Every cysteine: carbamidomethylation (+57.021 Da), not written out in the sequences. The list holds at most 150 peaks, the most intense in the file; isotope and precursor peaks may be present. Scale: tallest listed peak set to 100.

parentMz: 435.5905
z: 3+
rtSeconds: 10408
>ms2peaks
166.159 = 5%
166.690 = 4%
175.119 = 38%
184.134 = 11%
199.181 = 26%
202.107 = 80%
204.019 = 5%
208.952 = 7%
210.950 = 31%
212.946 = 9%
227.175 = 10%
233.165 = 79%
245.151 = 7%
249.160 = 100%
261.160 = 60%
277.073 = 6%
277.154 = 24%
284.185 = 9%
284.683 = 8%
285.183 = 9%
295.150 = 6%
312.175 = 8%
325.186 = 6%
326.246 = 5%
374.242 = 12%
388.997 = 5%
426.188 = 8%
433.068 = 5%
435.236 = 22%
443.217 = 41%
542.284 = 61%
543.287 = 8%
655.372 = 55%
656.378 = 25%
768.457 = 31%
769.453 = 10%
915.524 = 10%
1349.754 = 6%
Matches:
1. YILFLIVMHR [99%]
Chemical formula: C64H101N15O12S; Calculated mass: 1303.7475 Da; Precursor mass error: +1.7 ppm; Backbone bonds with an ion: 8 of 9; From protein: Rab11 family-interacting protein 2 (Rab11fip2, G3XA57); Measured neutral mass: 1303.750 Da
Peak labels: 249.16 -> a2; 233.17 -> int(LF-CO); 542.28 -> y4; 261.16 -> int(LF); 655.37 -> y5; 443.22 -> y3; 175.12 -> y1; 768.46 -> y6; 199.18 -> int(IL-CO); 656.38 -> y5+i; 277.15 -> b2; 374.24 -> int(ILF); 227.18 -> int(IL); 915.52 -> y7; 312.18 -> y2; 426.19 -> y3-NH3; 543.29 -> y4+i; 295.15 -> y2-NH3; 326.25 -> int(LIV)

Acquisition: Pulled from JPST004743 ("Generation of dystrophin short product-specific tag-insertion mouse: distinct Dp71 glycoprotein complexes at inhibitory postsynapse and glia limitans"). Sample organism: Mus musculus. For digestion, trypsin was used. Acquisition details: instrument Q Exactive, fragmentation HCD.